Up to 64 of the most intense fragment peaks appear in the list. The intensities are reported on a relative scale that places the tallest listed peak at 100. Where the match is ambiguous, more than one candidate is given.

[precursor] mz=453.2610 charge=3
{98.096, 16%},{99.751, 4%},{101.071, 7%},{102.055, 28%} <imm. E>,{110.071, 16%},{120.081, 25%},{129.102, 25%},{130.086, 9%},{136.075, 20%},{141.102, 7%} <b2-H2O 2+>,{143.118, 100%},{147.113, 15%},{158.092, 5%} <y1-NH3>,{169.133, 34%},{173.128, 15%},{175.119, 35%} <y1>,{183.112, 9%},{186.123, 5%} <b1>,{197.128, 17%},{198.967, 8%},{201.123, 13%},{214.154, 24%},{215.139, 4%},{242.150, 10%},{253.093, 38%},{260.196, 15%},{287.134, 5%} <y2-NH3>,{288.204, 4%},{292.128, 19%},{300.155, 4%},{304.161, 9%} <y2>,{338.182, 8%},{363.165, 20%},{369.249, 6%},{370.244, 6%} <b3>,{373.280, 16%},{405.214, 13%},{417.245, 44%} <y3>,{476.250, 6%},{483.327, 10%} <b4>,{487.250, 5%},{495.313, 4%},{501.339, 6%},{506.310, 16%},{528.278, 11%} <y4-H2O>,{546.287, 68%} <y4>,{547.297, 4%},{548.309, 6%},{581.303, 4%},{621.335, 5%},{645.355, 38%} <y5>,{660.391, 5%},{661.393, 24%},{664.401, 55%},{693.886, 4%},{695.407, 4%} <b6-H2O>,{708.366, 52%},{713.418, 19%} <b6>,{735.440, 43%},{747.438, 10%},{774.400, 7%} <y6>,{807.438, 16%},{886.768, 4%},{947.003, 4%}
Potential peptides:
1. [Carbamidomethyl]-KLAITEVELER (prob. 75%)
Neutral mass: 1356.761 Da

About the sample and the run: organism=Schistosoma mansoni. The proteins had been digested by trypsin. Instrument: Q Exactive HF.